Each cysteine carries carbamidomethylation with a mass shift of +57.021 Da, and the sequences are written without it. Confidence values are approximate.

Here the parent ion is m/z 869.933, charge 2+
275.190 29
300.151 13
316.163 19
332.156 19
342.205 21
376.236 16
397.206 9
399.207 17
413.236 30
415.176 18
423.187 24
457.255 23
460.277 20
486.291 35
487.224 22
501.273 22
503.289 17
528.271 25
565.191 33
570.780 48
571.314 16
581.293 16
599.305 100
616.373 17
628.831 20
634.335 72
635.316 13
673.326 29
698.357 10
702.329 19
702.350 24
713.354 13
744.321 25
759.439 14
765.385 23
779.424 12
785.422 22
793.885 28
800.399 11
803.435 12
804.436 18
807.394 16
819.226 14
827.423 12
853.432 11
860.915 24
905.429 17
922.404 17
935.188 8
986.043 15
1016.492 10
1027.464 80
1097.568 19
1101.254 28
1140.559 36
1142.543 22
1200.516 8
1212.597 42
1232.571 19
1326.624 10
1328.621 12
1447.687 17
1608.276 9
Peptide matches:
#1 ADLLDAIDFMMQTVR	99%
Modified residues: none
Molecular formula: C75H123N19O24S2
Explained intensity: 39%
Assignments:
  300.151 b3
  342.205 DLL internal
  413.236 b4
  503.289 y4
  528.271 b5
  570.780 y9^2+
  571.314 a6
  581.293 b6-H2O
  599.305 b6
  634.335 y5
  765.385 y6
  827.423 b8
  860.915 parent-H2O^2+
  1027.464 y8
  1140.559 y9
  1326.624 y11
  1447.687 b13-H2O

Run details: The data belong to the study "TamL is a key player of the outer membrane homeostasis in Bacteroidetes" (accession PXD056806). Species of origin: Flavobacterium johnsoniae. Sample conditions: medium: CYE medium. The peptides result from digestion with trypsin. Run on timsTOF Pro.